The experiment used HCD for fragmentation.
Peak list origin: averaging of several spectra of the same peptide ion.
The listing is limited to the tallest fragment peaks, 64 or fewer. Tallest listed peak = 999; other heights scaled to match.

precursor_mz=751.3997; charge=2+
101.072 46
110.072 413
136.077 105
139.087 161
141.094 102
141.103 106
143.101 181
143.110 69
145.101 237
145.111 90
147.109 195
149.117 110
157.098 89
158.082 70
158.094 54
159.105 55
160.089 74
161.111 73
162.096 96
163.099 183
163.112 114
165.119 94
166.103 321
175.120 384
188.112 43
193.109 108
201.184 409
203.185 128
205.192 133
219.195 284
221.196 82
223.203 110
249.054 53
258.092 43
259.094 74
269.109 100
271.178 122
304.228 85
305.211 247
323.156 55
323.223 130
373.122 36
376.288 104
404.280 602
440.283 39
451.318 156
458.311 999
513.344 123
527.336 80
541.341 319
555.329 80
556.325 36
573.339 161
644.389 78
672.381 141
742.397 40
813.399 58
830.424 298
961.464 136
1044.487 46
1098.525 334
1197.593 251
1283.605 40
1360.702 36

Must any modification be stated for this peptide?
Yes, modified as follows: an iTRAQ 8-plex tag on the N-terminus, carbamidomethylation on C5 and deamidation on N6.

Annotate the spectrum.
y1 +R 175.120; y4 +GIL 458.311; y5 +N[Deamidated] 573.339; y7 +PC[Carbamidomethyl] 830.424; y8 +M 961.464; y9 +H 1098.525; b1 +[iTRAQ8plex]-V 404.280; b2 +H 541.341; b3 +M 672.381; b6 +PC[Carbamidomethyl]N[Deamidated] 1044.487; y1-NH3 158.094; y2-NH3 271.178; y7-NH3 813.399; a1 376.288; a2 513.344; a3 644.389; parent-H2O++ 742.397; int PC[Carbamidomethyl] 258.092; int HM 269.109; int PC[Carbamidomethyl]N[Deamidated] 373.122; imm H 110.072; tag ion 305.211

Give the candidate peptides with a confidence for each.
[iTRAQ8plex]-VHMPC[Carbamidomethyl]N[Deamidated]GILR
Certainty: almost certain, 99%
Not ruled out: none